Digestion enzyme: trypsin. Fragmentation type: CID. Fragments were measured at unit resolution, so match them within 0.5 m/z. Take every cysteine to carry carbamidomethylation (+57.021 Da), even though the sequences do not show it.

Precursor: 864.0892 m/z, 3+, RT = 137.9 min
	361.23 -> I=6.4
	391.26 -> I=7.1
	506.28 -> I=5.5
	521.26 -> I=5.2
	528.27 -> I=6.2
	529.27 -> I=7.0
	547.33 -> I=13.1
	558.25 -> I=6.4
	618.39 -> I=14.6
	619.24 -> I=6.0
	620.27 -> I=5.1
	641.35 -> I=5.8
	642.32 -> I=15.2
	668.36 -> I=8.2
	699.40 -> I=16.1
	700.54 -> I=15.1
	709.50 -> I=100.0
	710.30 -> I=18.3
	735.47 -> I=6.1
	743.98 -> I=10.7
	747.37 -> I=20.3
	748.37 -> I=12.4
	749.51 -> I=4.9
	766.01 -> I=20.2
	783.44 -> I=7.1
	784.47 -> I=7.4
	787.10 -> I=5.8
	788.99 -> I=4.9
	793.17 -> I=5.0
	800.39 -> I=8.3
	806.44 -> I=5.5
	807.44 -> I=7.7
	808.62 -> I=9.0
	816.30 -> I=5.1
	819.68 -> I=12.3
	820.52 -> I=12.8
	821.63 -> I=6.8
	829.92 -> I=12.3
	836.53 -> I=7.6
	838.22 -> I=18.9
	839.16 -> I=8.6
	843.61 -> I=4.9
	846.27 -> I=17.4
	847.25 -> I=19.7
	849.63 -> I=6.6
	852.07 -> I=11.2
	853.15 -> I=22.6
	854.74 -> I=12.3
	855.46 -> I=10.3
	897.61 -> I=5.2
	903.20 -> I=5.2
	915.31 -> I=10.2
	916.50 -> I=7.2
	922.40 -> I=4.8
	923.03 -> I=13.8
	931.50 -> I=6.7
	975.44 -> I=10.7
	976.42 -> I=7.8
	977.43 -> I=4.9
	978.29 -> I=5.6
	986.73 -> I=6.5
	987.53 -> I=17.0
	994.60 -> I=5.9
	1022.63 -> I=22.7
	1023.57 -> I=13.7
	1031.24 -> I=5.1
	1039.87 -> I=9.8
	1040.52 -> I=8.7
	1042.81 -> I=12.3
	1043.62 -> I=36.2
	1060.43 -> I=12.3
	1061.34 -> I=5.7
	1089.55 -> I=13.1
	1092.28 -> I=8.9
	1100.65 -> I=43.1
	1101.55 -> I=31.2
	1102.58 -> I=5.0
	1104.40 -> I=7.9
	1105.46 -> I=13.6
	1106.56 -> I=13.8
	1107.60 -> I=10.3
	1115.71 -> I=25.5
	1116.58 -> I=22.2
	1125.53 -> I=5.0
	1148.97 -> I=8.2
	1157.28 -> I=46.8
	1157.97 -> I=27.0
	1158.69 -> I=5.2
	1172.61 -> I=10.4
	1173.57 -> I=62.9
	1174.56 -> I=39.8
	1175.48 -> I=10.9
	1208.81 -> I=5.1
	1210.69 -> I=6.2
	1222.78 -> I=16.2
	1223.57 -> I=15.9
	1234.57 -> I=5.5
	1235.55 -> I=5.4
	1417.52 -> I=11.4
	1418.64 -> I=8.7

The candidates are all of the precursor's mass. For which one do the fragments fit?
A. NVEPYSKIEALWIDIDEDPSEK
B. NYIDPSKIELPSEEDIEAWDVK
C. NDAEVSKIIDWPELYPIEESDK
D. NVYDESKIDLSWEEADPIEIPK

B, which is NYIDPSKIELPSEEDIEAWDVK.

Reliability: confident, 99%
Peak annotations: 361.23 is y3; 391.26 is b3; 506.28 is b4; 529.27 is y4-H2O; 547.33 is y4; 618.39 is y5; 619.24 is y5 iso1; 709.50 is y12²⁺; 743.98 is b13²⁺; 747.37 is y6; 748.37 is y6 iso1; 766.01 is y13²⁺; 800.39 is b7-H2O; 808.62 is b14²⁺; 922.40 is b16²⁺; 931.50 is b8; 975.44 is y8; 976.42 is y8 iso1; 994.60 is y17²⁺; 1022.63 is b18²⁺; 1060.43 is b9; 1061.34 is b9 iso1; 1100.65 is y19²⁺; 1104.40 is y9; 1106.56 is b19-H2O²⁺; 1115.71 is b19²⁺; 1157.28 is y20²⁺; 1173.57 is b10; 1174.56 is b10 iso1; 1222.78 is b21²⁺; 1417.52 is y12; 1418.64 is y12 iso1